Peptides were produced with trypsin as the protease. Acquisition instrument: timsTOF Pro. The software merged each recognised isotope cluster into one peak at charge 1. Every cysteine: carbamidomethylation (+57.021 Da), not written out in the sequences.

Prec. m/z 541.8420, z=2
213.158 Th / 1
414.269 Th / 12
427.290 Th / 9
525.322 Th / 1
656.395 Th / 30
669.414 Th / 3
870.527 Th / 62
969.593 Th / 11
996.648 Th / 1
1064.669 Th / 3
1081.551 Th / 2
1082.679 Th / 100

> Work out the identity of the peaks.
| m/z | ion |
|---|---|
| 414.269 | y4 |
| 656.395 | y6 +LE |
| 870.527 | y7 +K(+86.04) |
| 969.593 | y8 +V |
| 213.158 | b2 +LV |
| 427.290 | b3 +K(+86.04) |
| 669.414 | b5 +LE |
| 1082.679 | prec |

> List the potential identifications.
LVK(+86.04)LEPGLK
Match probability: 0.90

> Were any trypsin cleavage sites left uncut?
None present.

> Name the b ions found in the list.
b2, b3 and b5.

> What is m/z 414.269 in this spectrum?
m/z 414.269 is identified as y4, representing the last 4 residues (PGLK), charge 1+.

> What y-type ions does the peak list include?
y4, y6, y7 and y8.